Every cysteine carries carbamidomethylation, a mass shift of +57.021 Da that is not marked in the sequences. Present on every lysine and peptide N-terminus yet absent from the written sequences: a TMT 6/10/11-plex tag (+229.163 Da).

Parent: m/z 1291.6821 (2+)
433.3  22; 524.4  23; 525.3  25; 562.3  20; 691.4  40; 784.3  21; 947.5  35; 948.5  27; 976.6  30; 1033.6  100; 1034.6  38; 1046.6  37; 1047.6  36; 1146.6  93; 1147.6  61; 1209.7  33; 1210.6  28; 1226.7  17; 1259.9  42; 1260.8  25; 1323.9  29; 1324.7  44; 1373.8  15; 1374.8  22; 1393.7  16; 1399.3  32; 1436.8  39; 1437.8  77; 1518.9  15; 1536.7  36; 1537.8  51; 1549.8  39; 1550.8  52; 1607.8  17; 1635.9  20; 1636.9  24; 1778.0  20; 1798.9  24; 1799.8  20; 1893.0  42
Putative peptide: FFPYYVYNIIGGLDEEGK (confident)
Mods: only the fixed ones
Formula: C119[13C]8H182N22[15N]2O33
Protein: Proteasome subunit beta type-1 (Psmb1, O09061)
Residues: 128-145
Measured neutral mass: 2581.350 Da
Order not fixed by the main ion series: F1-F2, P3-Y4, G12-D14, G17-K18
Explained peaks:
- y_2, 433.3
- b_2, 524.4
- y_3, 562.3
- y_4, 691.4
- b_4, 784.3
- b_5, 947.5
- b_5 isotope, 948.5
- y_7, 976.6
- y_8, 1033.6
- y_8 isotope, 1034.6
- b_6, 1046.6
- y_9, 1146.6
- y_9 isotope, 1147.6
- b_7, 1209.7
- b_7 isotope, 1210.6
- y_10, 1259.9
- y_10 isotope, 1260.8
- b_8, 1323.9
- y_11, 1373.8
- b_9, 1436.8
- y_12-H2O, 1518.9
- y_12, 1536.7
- b_10, 1549.8
- y_13, 1635.9
- y_13 isotope, 1636.9
- y_14, 1798.9
- y_14 isotope, 1799.8

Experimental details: Taxonomy: Mus musculus. Proteolysis was carried out with trypsin. These are CID spectra. MS2 resolution: low (0.5 m/z tolerance).